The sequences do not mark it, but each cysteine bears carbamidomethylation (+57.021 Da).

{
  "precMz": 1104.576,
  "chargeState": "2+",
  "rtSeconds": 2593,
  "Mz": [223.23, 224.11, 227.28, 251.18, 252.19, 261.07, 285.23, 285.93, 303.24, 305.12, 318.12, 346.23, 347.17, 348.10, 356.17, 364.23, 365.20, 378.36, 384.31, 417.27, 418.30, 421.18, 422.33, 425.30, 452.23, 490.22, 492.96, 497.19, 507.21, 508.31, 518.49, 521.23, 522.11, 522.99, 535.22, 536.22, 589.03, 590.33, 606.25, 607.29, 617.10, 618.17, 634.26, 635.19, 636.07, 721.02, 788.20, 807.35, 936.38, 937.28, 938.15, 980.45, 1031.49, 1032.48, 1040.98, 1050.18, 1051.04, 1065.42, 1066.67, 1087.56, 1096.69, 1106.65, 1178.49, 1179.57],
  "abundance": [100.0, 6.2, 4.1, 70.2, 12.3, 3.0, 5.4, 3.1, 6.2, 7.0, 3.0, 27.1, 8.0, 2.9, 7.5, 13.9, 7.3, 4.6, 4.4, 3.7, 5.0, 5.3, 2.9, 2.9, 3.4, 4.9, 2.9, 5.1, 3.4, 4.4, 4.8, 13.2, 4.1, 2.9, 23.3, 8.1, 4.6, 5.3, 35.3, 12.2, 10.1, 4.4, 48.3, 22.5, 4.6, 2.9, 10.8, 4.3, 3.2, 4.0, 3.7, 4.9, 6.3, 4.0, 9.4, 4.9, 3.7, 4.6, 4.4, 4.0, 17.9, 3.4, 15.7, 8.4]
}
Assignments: 303.24 [y2]; 417.27 [y3]; 807.35 [y6]; 936.38 [y7]; 1065.42 [y8]; 1178.49 [y9]; 788.20 [y13(2+)]; 251.18 [b2]; 364.23 [b3]; 421.18 [b4]; 535.22 [b5]; 634.26 [b6]; 285.23 [y2-H2O]; 346.23 [b3-H2O]; 617.10 [b6-NH3]; 223.23 [a2]; 507.21 [a5]; 606.25 [a6]; 536.22 [b5 M+1]; 618.17 [b6-NH3 M+1]; 635.19 [b6 M+1]; 1179.57 [y9 M+1]
First choice: HILGNVPIADLEENEFNRK, firm, 99%
Formula: C97H154N28O31; Calculated mass: 2207.1335 Da; Cleavages seen: 11 of 18; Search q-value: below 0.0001; From protein: Oligopeptide-binding protein AppA (appA, P42061); Protein positions: 185-203; Observed mass: 2207.137 Da; Order not shown by the fragments: H1-I2, P7-D10, N14-F16, R18-K19

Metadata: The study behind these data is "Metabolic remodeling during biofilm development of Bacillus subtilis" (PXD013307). Sample organism: Bacillus subtilis subsp. subtilis NCIB 3610 = ATCC 6051 = DSM 10. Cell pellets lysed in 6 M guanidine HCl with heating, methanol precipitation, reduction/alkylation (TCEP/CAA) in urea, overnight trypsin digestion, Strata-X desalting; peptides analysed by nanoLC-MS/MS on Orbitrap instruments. Conditions of this sample: strain: NCIB 3610; material: pellicle biofilm cells; time: 32 h. The proteins were cleaved with trypsin. Precursors were fragmented using HCD. MS2 resolution: low (0.5 m/z tolerance).